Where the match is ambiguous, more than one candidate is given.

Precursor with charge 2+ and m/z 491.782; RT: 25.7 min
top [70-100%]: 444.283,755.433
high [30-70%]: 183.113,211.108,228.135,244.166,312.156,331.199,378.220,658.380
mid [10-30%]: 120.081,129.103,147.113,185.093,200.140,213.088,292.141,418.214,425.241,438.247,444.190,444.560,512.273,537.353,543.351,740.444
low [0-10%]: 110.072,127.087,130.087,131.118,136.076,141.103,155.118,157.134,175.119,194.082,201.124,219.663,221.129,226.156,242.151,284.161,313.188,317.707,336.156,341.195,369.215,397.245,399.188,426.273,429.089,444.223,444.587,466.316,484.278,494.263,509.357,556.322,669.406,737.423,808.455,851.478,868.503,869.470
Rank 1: LNPDVLSPK
Confidence in the match: secure
PTMs: none | Molecular formula: C44H75N11O14 | Matched intensity: 71% | Protein: Cytochrome P450 11B2, mitochondrial (CYP11B2, P19099) | Order not shown by the fragments: none
Fragment matches:
| m/z | ion |
|---|---|
| 129.10 | y1-H2O |
| 130.09 | y1-NH3 |
| 147.11 | y1 |
| 183.11 | int. LS-H2O |
| 185.09 | int. SP |
| 200.14 | a2 |
| 201.12 | int. LS |
| 211.11 | b2-NH3 |
| 213.09 | int. PD |
| 226.16 | y2-H2O |
| 228.14 | b2 |
| 244.17 | y2 |
| 312.16 | int. PDV |
| 313.19 | y3-H2O |
| 331.20 | y3 |
| 369.22 | y7-H2O^2 |
| 378.22 | y7^2 |
| 397.25 | int. VLSP |
| 425.24 | int. PDVL |
| 426.27 | y4-H2O |
| 444.28 | y4 |
| 512.27 | int. PDVLS |
| 543.35 | y5 |
| 658.38 | y6 |
| 737.42 | y7-H2O |
| 755.43 | y7 |
| 869.47 | y8 |

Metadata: The sample was sourced from Homo sapiens. The peptides come from proteins digested with trypsin. Spectra were acquired by HCD fragmentation.